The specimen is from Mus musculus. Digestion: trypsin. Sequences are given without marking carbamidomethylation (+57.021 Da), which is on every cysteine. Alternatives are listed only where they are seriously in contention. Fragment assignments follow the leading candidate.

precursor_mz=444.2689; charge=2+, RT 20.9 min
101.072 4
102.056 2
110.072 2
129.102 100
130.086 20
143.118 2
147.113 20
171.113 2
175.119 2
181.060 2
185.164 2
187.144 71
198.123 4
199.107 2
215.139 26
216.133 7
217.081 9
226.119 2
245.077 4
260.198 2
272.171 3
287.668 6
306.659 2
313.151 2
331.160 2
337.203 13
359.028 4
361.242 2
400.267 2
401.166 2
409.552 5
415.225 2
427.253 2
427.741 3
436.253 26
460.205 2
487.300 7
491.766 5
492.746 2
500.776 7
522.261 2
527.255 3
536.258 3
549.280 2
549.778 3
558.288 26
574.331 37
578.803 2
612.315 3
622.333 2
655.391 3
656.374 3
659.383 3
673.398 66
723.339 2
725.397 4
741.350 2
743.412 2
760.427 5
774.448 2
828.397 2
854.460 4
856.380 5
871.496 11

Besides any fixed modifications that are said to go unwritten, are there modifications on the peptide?
No.

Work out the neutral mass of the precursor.
It comes to 886.523 Da, via (m/z − 1.00728) × 2.

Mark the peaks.
175.119 [y(1) +R]; 272.171 [y(2) +P]; 400.267 [y(3) +K]; 487.300 [y(4) +S]; 574.331 [y(5) +S]; 287.668 [y(5)^2]; 673.398 [y(6) +V]; 337.203 [y(6)^2]; 215.139 [b(2) +TI]; 655.391 [y(6)-H2O]; 656.374 [y(6)-NH3]; 187.144 [a(2)]; 198.123 [internal SK-H2O]; 216.133 [internal SK]

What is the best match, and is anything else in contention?
- TIVSSKPR [99%]

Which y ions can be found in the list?
y1, y2, y3, y4, y5 and y6.